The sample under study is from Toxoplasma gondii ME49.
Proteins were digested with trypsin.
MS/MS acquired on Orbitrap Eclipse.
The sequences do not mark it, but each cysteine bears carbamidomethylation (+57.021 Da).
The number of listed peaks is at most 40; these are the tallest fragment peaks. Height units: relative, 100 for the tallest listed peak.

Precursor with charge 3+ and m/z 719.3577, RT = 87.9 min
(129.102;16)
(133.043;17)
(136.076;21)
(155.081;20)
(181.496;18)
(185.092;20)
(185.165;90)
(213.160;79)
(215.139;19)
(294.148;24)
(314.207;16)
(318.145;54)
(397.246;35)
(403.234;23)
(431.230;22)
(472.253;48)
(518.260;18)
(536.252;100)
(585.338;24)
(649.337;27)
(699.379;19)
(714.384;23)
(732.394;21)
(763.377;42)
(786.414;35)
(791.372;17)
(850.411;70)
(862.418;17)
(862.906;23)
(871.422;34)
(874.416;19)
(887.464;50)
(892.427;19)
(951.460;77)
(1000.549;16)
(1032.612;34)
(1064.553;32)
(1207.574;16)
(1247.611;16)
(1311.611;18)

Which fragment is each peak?
y2 +M(+15.99)K 294.148
y5 +GNA 536.252
y6 +L 649.337
y7 +N 763.377
y8 +S 850.411
y9 +T 951.460
y10 +L 1064.553
y12 +SC 1311.611
y16^2+ 871.422
b2 +VL 213.160
b3 +T 314.207
b7 732.394
y1-18 129.102
y5-64 472.253
y6-64 585.338
y7-64 699.379
y8-64 786.414
y9-64 887.464
y10-64 1000.549
y12-64 1247.611
y16-18^2+ 862.418
y16-17^2+ 862.906
b4-18 397.246
b7-18 714.384
a2 185.165
int PG 155.081
int LT 215.139
int PGY 318.145
int PGYL 431.230
int PGYLS 518.260
immonium C(cam) 133.043
immonium Y 136.076

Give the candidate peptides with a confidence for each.
VLTTPGYLSCLTSNLGNAM(+15.99)K [0.90]

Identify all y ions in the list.
y2, y5, y6, y7, y8, y9, y10, y12 and y16.

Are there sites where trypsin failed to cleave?
There are none.

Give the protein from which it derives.
Helicase associated domain (Ha2) protein (TGME49_318440, A0A125YMN8), residues 1800 to 1819.

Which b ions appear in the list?
b2, b3 and b7.